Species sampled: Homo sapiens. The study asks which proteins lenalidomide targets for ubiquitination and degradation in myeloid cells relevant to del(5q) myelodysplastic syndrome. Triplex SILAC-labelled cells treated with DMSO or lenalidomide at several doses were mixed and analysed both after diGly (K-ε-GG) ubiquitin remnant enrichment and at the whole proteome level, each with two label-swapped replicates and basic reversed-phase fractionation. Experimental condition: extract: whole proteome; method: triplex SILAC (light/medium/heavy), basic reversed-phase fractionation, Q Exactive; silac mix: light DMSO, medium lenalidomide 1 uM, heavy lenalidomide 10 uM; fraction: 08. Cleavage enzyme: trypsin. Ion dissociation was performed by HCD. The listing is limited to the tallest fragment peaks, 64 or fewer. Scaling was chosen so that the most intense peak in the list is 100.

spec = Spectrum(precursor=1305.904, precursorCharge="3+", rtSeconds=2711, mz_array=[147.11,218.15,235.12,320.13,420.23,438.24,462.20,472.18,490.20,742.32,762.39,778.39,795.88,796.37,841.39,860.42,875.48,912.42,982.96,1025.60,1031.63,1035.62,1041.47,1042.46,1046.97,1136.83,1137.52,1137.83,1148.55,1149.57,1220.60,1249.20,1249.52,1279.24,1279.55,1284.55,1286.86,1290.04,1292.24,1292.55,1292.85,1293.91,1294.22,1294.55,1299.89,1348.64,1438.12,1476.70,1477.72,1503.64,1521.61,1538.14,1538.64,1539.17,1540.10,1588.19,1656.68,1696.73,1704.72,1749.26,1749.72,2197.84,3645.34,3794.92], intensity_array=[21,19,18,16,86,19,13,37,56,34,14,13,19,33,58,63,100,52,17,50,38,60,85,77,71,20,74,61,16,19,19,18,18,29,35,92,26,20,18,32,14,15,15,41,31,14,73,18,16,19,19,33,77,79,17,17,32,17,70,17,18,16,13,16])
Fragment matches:
ion	m/z
y1	147.11
y2	218.15
y4	420.23
y7	762.39
y8	875.48
y8++	438.24
y13	1348.64
y15	1476.70
y16++	795.88
y17++	860.42
y27++	1438.12
y29++	1538.14
y32++	1704.72
b3	320.13
b7	742.32
b8	841.39
b9	912.42
b10	1041.47
b5-H2O	490.20
precursor-H2O+++	1299.89
y16++ 13C	796.37
y29++ 13C	1538.64
Plausible peptides: {"TAM(ox)STPHVAEPAENEQDEQDENGAEASADLRADAMAK": 0.90}
Chemical formula: C156H247N47O67S2
Monoisotopic mass: 3914.6807 Da
Explained intensity: 44%
Bonds covered: 15 of 36
Observed mass: 3914.690 Da